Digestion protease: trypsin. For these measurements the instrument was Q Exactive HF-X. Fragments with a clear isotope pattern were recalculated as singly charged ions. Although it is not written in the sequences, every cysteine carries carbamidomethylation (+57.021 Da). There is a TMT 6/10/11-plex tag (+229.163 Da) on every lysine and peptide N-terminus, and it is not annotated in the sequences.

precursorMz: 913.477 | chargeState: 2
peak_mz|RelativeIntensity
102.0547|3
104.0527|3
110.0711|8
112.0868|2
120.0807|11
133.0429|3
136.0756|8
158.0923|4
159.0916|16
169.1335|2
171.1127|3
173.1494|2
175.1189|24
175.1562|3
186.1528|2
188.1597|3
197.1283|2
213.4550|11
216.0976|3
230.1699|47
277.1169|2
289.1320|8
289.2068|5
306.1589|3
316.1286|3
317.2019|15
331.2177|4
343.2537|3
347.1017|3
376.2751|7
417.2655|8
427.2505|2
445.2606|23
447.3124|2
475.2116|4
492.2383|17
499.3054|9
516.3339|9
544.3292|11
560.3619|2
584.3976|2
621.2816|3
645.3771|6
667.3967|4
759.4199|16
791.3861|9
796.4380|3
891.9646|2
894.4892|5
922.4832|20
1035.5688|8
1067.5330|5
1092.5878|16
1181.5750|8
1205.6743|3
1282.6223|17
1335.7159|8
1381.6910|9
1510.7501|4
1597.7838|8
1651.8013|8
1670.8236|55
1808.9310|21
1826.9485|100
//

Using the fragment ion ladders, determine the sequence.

Precursor record: m/z 913.477 | charge 2+ | neutral mass 1824.939 Da.

y-ion ladder, read starting at the C-terminus, from H2O plus a proton (19.018):
y1 175.1189: +156.1011 = R
y2 306.1589: +131.0400 = M
y3 492.2383: +186.0794 = W
y4 621.2816: +129.0433 = E
y6 791.3861: +170.1045 = possibly A + V, or G + L/I (order not shown)
y8 1067.5330: +276.1469 = possibly L/I + Y (order not shown)
y9 1181.5750: +114.0420 = N
y10 1282.6223: +101.0473 = T
y11 1381.6910: +99.0687 = V
MH+ exceeds the last y ion by 444.26, corresponding to possibly N + T, or Q + S, after taking off the terminal +229.16 (order not shown)

With a proton (1.007) as the starting point, the b ladder from the N-terminus reads:
b1 317.2019: +316.1946 = S with the terminal +229.16
b2 445.2606: +128.0587 = Q
b3 544.3292: +99.0686 = V
b4 645.3771: +101.0479 = T
b5 759.4199: +114.0428 = N
b6 922.4832: +163.0633 = Y
b7 1035.5688: +113.0856 = L/I
b8 1092.5878: +57.0190 = G
b9 1205.6743: +113.0865 = L/I

The matched peptide reads SQVTNYLGIEWMR and has a calculated mass of 1824.940 Da. Note that the steps do not separate L from I.

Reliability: high
What each peak is: 102.0547 = imm. E, 104.0527 = imm. M, 112.0868 = imm. R-NH3, 136.0756 = imm. Y, 158.0923 = y(1)-NH3, 159.0916 = imm. W, 171.1127 = int LG, 175.1189 = y(1), 216.0976 = int TN, 230.1699 = cleaved tag, 289.1320 = y(2)-NH3, 289.2068 = a(1), 306.1589 = y(2), 316.1286 = int EW, 317.2019 = b(1), 417.2655 = a(2), 427.2505 = b(2)-H2O, 445.2606 = b(2), 475.2116 = y(3)-NH3, 492.2383 = y(3), 516.3339 = a(3), 544.3292 = b(3), 621.2816 = y(4), 645.3771 = b(4), 759.4199 = b(5), 791.3861 = y(6), 894.4892 = a(6), 922.4832 = b(6), 1035.5688 = b(7), 1067.5330 = y(8), 1092.5878 = b(8), 1181.5750 = y(9), 1205.6743 = b(9), 1282.6223 = y(10), 1381.6910 = y(11)